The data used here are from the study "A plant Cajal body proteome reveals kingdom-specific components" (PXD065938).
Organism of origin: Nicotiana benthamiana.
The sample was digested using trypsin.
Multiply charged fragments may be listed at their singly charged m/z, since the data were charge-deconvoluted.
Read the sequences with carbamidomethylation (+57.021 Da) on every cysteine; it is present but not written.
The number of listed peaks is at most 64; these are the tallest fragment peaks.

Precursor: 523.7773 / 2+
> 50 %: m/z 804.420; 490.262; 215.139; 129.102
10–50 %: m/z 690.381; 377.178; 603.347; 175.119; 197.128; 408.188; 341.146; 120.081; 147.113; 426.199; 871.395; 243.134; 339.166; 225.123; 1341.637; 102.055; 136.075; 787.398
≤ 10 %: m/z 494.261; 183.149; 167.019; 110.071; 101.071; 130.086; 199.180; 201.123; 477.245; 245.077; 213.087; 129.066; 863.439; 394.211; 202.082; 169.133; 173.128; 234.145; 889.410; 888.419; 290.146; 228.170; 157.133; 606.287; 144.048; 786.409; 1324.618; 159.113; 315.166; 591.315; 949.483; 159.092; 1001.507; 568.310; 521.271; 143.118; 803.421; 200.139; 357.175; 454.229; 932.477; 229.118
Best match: EINSLLSDR - 0.99
Mods: none | Calculated mass: 1045.5404 Da | Residues whose order the peaks leave open: E1-I2
Fragment assignments:
ion	m/z
a1	102.06
internal SL-CO	173.13
y1	175.12
internal SL	201.12
internal NS	202.08
a2	215.14
b2-H2O	225.12
b2	243.13
y2	290.15
internal INS	315.17
b3-H2O	339.17
b3	357.18
y3	377.18
b4-H2O	426.20
y4	490.26
y5	603.35
y6	690.38
y7-H2O	786.41
y7-NH3	787.40
y7	804.42